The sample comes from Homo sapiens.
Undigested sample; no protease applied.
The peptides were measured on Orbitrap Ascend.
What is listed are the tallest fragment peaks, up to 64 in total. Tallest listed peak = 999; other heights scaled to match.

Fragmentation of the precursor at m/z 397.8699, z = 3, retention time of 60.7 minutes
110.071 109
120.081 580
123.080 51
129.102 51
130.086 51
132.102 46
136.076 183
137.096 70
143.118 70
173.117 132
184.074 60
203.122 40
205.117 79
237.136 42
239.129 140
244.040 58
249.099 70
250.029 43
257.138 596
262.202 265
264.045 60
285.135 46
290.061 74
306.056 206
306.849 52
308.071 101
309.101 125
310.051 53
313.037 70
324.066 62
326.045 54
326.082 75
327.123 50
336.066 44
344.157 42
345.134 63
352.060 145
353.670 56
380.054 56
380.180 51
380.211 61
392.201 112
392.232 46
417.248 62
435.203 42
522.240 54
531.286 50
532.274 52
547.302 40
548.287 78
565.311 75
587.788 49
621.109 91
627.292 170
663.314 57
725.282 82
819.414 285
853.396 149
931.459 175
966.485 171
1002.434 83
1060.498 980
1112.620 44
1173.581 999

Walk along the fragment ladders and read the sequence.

The precursor has m/z 397.8699 and charge 3+, which gives a neutral mass of 1190.588 Da.

In the y series, reading runs from the C-terminus and begins at water plus a proton (19.018):
y1 132.102: +113.084 = L/I
y3 417.248: +285.146 = a gap consistent with E + R, or V + W
y4 548.287: +131.039 = M
y5 663.314: +115.027 = D
y6 819.414: +156.100 = R
y7 966.485: +147.071 = F
From the last y ion to the intact peptide (MH+): 225.11 = a gap consistent with P + Q

From a start of one proton (1.007), the b ions read from the N-terminal end:
b ion 931.459: +930.452 = unidentified residues
b ion 1060.498: +129.039 = E
From the end of the b ladder to the whole peptide (MH+, less water): 113.09 = L/I

Between the cleavages of b 931.459 and y 417.248, by the precursor mass: 156.10 = R

Putting the steps together: [gap 225.11]FRDMREL. This is not a full sequence. Mass does not tell L from I, so L stands for either.

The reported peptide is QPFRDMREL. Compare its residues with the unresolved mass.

QP weighs 225.111, for the gap of 225.11.
Whole peptide: calculated 1190.587 Da, measured 1190.588.

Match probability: 99%
Ion assignments: imm(F) = 120.081, y1 = 132.102, y3 = 417.248, b8-NH3++ = 522.240, y8++ = 532.274, y4 = 548.287, b5-NH3 = 627.292, y5 = 663.314, y6 = 819.414, b7 = 931.459, y7 = 966.485, b8 = 1060.498